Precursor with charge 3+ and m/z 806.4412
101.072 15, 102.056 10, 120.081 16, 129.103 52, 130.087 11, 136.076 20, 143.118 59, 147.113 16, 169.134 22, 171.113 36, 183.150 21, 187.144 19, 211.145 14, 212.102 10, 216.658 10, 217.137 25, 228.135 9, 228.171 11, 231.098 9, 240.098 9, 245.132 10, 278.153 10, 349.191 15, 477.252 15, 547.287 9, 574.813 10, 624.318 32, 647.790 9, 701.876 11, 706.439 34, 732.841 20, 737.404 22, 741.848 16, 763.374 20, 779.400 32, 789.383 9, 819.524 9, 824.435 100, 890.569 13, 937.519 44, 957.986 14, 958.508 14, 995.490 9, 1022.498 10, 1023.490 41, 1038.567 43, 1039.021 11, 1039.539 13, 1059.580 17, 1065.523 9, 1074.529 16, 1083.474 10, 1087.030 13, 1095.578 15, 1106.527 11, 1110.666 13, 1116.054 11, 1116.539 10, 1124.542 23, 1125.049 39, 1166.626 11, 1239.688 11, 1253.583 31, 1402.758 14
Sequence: VKLYDIEQQQITDALENIRK, probability 60% / something else, probability 40%
Neutral mass: 2416.302 Da
Peak assignments:
129.103,y1-H2O
779.400,b13-NH3++
136.076,imm. Y
1059.580,y9
147.113,y1
1095.578,y18++
101.072,imm. Q
211.145,b2-NH3
228.171,b2
130.087,y1-NH3
102.056,imm. E

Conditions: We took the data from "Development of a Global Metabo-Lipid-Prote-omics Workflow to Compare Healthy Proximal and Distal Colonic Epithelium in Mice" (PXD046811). Organism of origin: Mus musculus. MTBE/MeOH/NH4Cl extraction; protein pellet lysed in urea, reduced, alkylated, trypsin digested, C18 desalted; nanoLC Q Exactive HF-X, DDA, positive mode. Conditions of this sample: genotype: wild type; health: healthy. The proteins had been digested by trypsin. Recorded with HCD fragmentation (instrument: Q Exactive HF-X).